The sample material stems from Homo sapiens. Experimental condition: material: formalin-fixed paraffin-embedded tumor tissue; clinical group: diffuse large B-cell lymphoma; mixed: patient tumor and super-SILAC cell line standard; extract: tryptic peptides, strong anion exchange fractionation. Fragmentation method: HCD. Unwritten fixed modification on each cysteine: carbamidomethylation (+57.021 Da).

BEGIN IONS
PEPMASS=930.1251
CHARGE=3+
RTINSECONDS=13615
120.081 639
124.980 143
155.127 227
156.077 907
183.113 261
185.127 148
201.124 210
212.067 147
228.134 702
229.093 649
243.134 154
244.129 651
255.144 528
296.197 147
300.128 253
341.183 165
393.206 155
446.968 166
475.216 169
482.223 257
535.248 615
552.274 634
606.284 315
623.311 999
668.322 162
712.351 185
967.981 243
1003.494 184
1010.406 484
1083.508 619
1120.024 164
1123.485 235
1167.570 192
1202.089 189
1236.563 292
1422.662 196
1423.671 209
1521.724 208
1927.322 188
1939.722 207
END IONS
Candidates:
* (pyro)-QVINNACATQAIVSVLLNCTHQDVH (0.99)
Mods: cyclisation to pyroglutamate on the N-terminus | Formula: C117H190N36O39S2 | Intensity explained: 70% | Backbone bonds with an ion: 13 of 24 | Protein match: Ubiquitin carboxyl-terminal hydrolase isozyme L5 (UCHL5, Q9Y5K5) | Location: 82-106 | Species: Homo sapiens | Neutral mass: 2787.353 Da
Interpreted peaks: 623.311 [b6]; 156.077 [y1]; 228.134 [internal IN]; 229.093 [internal NN]; 552.274 [b5]; 1083.508 [b10]; 535.248 [b5-NH3]; 255.144 [y2]; 1010.406 [y8]; 606.284 [b6-NH3]; 1236.563 [y10]; 183.113 [a2]; 300.128 [internal NNA]; 967.981 [y17^2]; 1123.485 [y9]; 1423.671 [y12 isotope]; 1521.724 [y13]; 1422.662 [y12]; 1167.570 [y21-NH3^2]; 1003.494 [y18^2]; 668.322 [y11^2]; 185.127 [internal AI]; 296.197 [a3]